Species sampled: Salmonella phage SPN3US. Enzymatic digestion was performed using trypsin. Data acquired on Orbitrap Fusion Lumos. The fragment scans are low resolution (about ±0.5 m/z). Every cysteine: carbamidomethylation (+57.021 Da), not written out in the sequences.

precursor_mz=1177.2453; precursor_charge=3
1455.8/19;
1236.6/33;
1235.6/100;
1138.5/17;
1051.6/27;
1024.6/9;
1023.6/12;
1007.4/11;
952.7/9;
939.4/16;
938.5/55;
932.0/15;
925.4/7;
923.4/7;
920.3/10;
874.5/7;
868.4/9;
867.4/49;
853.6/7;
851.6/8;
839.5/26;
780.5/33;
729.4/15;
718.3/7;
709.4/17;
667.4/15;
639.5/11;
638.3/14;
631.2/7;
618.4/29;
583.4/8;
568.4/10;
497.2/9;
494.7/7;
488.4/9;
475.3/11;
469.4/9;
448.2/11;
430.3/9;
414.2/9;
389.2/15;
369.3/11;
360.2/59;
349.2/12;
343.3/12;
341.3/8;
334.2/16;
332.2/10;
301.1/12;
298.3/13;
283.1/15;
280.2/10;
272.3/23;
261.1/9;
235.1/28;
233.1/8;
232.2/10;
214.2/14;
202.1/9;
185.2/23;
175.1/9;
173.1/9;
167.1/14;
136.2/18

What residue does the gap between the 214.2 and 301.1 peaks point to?
The interval measures 86.9 and matches serine (S), residue mass 87.0.

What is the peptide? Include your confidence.
  VNSM(ox)YQTALPHVYAVGDVIGYPSLASAAYDQGR [0.99]

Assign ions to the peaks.
136.2 -> imm. Y, 175.1 -> y1, 214.2 -> b2, 232.2 -> y2, 283.1 -> b3-H2O, 301.1 -> b3, 343.3 -> y3-NH3, 360.2 -> y3, 430.3 -> b4-H2O, 448.2 -> b4, 475.3 -> y4, 583.4 -> a5, 618.4 -> y12(2+), 638.3 -> y5, 709.4 -> y6, 780.5 -> y7, 867.4 -> y8, 868.4 -> y8+i, 874.5 -> b16(2+), 932.0 -> b17(2+), 938.5 -> y9, 939.4 -> y9+i, 1051.6 -> y10, 1138.5 -> y11, 1235.6 -> y12, 1236.6 -> y12+i, 1455.8 -> y14

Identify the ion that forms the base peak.
Ion: y12. m/z: 1235.6. Corresponds to the last 12 residues (PSLASAAYDQGR), charge 1+.

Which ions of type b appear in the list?
b2, b3, b4, b16 and b17.